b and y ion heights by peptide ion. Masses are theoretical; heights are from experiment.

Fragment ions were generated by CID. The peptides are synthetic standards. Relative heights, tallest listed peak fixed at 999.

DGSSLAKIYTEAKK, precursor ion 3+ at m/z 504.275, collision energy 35
147.113/20 "y1"
173.056/70 "b2"
260.088/80 "b3"
275.208/20 "y2"
288.671/70 "y5++"
330.172/20 "b7++"
346.245/90 "y3"
347.120/30 "b4"
370.203/120 "y6++"
386.714/10 "b8++"
426.745/60 "y7++"
460.204/210 "b5"
468.245/50 "b9++"
475.287/120 "y4"
490.792/130 "y8++"
518.769/20 "b10++"
526.311/400 "y9++"
531.241/30 "b6"
576.335/350 "y5"
582.853/440 "y10++"
618.809/30 "b12++"
626.369/999 "y11++"
659.336/80 "b7"
669.885/729 "y12++"
682.856/50 "b13++"
698.396/150 "y13++"
739.398/100 "y6"
772.420/160 "b8"
852.483/40 "y7"
935.483/30 "b9"
1236.611/30 "b12"

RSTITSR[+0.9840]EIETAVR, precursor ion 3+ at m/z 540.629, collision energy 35
175.119/120 "y1"
274.187/330 "y2"
288.161/30 "y5++"
345.188/490 "b3"
402.222/160 "b7++"
409.224/60 "y7++"
446.272/559 "y4"
458.272/410 "b4"
466.743/450 "b8++"
487.767/90 "y8++"
523.285/769 "b9++"
531.283/90 "y9++"
559.320/190 "b5"
575.315/999 "y5"
581.807/40 "y10++"
587.807/420 "b10++"
638.331/260 "b11++"
646.352/120 "b6"
673.849/280 "b12++"
688.399/360 "y6"
688.873/80 "y12++"
723.383/310 "b13++"
803.437/90 "b7"
817.441/310 "y7"
932.480/250 "b8"
1045.564/20 "b9"

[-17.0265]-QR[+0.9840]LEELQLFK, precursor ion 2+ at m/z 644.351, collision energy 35
269.124/350 "b2"
294.181/599 "y2"
320.650/20 "b5++"
377.193/100 "b6++"
382.208/569 "b3"
389.229/110 "y6++"
407.265/839 "y3"
441.222/90 "b7++"
453.750/70 "y7++"
497.764/180 "b8++"
510.292/260 "y8++"
511.251/569 "b4"
535.324/899 "y4"
571.298/160 "b9++"
588.835/90 "y9++"
648.408/40 "y5"
753.378/529 "b6"
777.451/849 "y6"
881.436/549 "b7"
906.493/799 "y7"
994.520/809 "b8"
1019.577/669 "y8"
1141.589/999 "b9"

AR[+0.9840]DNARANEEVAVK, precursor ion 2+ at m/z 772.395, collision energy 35
229.130/10 "b2"
246.181/80 "y2"
317.218/150 "y3"
416.287/200 "y4"
458.199/20 "b4"
500.234/90 "b9++"
529.237/30 "b5"
545.329/130 "y5"
564.755/290 "b10++"
600.820/999 "y11++"
614.289/450 "b11++"
649.808/260 "b12++"
658.334/849 "y12++"
674.372/50 "y6"
685.338/70 "b6"
699.342/60 "b13++"
736.876/130 "y13++"
756.375/100 "b7"
788.415/20 "y7"
859.452/80 "y8"
870.418/50 "b8"
999.460/260 "b9"
1015.553/20 "y9"
1086.590/90 "y10"
1128.503/360 "b10"
1200.633/60 "y11"
1227.571/280 "b11"
1298.608/420 "b12"
1315.660/150 "y12"
1397.677/340 "b13"

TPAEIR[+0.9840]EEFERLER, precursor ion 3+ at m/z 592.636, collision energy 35
175.119/23 "y1"
199.108/159 "b2"
270.145/159 "b3"
287.177/114 "y4++"
399.187/227 "b4"
417.246/23 "y3"
425.233/363 "y6++"
489.754/363 "y7++"
512.271/477 "b5"
554.275/613 "y8++"
573.347/45 "y4"
632.818/341 "y9++"
689.360/954 "y10++"
736.873/68 "b12++"
753.881/885 "y11++"
789.400/999 "y12++"
798.399/23 "b7"
801.394/68 "b13++"
837.926/250 "y13++"